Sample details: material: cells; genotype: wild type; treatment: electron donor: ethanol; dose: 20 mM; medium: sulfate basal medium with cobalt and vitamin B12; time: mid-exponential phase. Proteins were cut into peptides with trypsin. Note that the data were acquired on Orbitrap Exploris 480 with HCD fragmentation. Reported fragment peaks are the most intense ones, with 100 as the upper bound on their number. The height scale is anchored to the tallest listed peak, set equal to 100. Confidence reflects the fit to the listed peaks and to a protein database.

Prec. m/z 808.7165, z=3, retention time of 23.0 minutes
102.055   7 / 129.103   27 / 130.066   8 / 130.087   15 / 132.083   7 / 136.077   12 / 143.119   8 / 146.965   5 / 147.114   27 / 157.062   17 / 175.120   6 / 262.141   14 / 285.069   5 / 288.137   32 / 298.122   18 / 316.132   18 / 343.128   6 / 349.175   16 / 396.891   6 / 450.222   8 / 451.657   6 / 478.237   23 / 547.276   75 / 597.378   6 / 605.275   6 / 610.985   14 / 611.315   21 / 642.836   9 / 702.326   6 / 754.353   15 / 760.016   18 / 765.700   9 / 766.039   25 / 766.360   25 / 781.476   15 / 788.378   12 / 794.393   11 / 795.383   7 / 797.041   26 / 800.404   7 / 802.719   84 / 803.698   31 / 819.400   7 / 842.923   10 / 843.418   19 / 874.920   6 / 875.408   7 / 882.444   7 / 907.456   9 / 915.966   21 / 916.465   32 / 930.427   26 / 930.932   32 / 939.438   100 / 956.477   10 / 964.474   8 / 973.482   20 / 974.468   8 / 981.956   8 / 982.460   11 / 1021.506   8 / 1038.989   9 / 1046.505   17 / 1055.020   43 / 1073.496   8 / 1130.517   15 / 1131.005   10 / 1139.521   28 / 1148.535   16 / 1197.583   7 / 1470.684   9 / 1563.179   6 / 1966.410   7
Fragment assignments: 147.11: y1 | 262.14: y2 | 349.18: y3 | 450.22: y4 | 547.28: y5 | 478.24: y8^2 | 915.97: y15^2 | 973.48: y16^2 | 1055.02: y17^2 | 765.70: y18^3 | 316.13: b2 | 939.44: b14^2 | 1139.52: b18^2 | 129.10: y1-H2O | 130.09: y1-NH3 | 800.40: y7-H2O | 907.46: y15-NH3^2 | 964.47: y16-H2O^2 | 1046.51: y17-NH3^2 | 298.12: b2-H2O | 605.28: b9-H2O^2 | 930.43: b14-H2O^2 | 930.93: b14-NH3^2 | 1073.50: b17-NH3^2 | 1130.52: b18-H2O^2 | 1131.01: b18-NH3^2 | 102.06: a1 | 288.14: a2 | 802.72: precursor-H2O^3 | 136.08: Imm-Y | 916.47: y15^2 13C
Proposed peptides:
1. EWYDFRTQTIEHRDPTSDK 99%
Cleavages seen: 10 of 18
Protein: CTP synthase (pyrG, A0A4P6HL46)
Protein positions: 419-437
Measured neutral mass: 2423.128 Da